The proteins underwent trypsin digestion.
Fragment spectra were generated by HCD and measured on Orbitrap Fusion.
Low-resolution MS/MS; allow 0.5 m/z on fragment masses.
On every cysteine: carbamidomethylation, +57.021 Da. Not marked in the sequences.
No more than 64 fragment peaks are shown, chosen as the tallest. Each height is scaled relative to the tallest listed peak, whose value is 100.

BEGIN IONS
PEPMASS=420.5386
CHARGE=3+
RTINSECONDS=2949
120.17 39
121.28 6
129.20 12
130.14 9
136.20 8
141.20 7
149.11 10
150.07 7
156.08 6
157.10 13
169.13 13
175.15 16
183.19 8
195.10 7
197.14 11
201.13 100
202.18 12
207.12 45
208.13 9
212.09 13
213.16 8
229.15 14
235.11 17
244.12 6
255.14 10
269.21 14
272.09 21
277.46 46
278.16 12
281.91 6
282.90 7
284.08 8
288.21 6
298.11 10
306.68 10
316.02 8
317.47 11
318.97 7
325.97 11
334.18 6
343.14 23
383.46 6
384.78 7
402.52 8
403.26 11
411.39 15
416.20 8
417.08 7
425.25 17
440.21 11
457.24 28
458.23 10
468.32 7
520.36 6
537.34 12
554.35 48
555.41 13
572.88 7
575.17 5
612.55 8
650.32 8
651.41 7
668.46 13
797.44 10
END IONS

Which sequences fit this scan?
DLSFENPNAPR, 99%

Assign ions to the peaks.
* 175.15 = y1+
* 272.09 = y2+
* 343.14 = y3+
* 457.24 = y4+
* 554.35 = y5+
* 277.46 = y5++
* 668.46 = y6+
* 797.44 = y7+
* 572.88 = y10++
* 229.15 = b2+
* 157.10 = y1-H2O+
* 255.14 = y2-NH3+
* 440.21 = y4-NH3+
* 537.34 = y5-NH3+
* 201.13 = a2+
* 288.21 = a3+
* 120.17 = imm. F
* 458.23 = y4+ M+1
* 555.41 = y5+ M+1

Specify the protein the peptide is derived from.
Protein-export protein SecB (secB, A0A1S1P824), residues 30 to 40.

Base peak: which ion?
The ion observed at m/z 201.13 is a2+. It represents the first 2 residues (DL), charge 1+, minus CO.

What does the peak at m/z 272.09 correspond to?
m/z 272.09 is labelled y2+, which refers to the last 2 residues (PR), charge 1+.

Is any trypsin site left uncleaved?
No, none.